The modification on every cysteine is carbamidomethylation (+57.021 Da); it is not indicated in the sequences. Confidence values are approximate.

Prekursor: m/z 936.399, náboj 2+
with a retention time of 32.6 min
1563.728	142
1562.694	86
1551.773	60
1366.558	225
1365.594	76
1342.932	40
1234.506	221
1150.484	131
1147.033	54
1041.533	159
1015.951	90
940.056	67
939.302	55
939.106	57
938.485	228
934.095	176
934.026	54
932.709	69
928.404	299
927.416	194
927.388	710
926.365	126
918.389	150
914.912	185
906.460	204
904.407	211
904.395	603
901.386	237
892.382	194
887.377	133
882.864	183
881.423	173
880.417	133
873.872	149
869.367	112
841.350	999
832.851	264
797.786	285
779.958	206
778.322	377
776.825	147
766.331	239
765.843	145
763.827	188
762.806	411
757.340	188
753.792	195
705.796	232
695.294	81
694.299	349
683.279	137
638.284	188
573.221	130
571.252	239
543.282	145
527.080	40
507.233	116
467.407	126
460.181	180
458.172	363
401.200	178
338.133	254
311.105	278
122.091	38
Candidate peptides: {"M[+15.9949]YFLTAHHCGMGTASTA": "near certain"}
PTMs: oxidation on M1
Elemental formula: C79H118N22O25S3
Intensity explained: 33%
Backbone bonds with an ion: 8 of 16
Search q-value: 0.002
Protein: Protease 1 (P15636)
Peptide ends: one end was not made by the enzyme
Stretches of unproven order: M1-Y2, T5-H7, H8-C9, G12-S15, T16-A17
Peak annotations: {"507.233": "y6", "638.284": "y7", "695.294": "y8", "311.105": "b2", "458.172": "b3", "571.252": "b4", "880.417": "b7", "1234.506": "b10", "683.279": "b11^2+", "841.350": "b15^2+", "882.864": "b16-H2O^2+", "904.395": "precursor-CH4SO^2+", "927.388": "precursor-H2O^2+"}

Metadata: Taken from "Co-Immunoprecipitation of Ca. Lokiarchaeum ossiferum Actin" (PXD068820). The sample material stems from Candidatus Lokiarchaeum ossiferum. The sample: material: formaldehyde-crosslinked cell lysate; treatment: IgG beads (control); extract: immunoprecipitation, on-bead digest. Digestion enzyme: trypsin. The instrument was timsTOF HT.